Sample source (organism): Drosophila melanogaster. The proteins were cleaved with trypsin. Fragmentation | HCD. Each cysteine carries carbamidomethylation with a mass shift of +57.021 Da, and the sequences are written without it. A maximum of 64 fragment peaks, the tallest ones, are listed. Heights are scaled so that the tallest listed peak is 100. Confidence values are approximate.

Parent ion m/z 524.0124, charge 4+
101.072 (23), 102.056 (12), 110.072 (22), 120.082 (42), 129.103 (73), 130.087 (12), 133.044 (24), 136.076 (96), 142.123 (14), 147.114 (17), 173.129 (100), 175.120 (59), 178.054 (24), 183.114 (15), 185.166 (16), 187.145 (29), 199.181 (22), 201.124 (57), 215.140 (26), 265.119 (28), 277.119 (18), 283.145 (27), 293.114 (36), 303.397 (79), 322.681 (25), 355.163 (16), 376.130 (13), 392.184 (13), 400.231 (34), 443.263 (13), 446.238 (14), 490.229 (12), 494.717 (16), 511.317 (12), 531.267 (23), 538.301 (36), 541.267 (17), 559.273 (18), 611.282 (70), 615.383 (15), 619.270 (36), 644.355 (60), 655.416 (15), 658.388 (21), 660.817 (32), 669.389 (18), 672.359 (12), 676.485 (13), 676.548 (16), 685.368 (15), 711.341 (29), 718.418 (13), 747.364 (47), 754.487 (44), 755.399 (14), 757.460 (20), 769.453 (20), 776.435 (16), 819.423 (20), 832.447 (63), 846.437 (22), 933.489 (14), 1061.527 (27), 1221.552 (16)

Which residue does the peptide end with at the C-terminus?
Arginine, i.e. R.

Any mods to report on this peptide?
None.

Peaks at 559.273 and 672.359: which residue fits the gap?
Spacing 113.086 -> leucine or isoleucine (L/I), residue mass 113.084.

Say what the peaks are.
101.072,Imm-Q
102.056,a1
133.044,Imm-C(cam)
175.120,y1
355.163,b3-H2O
376.130,internal-CSQ
443.263,internal-SQVK
490.229,y4
531.267,y9 2+
541.267,y14 3+
559.273,b5
611.282,y10 2+
619.270,y5
660.817,y11 2+
672.359,b6
711.341,y12 2+
747.364,y6
755.399,b7-H2O
846.437,y7
1061.527,y9
1221.552,y10

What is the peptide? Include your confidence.
EKDVSITVCSQVKEEADR (99%)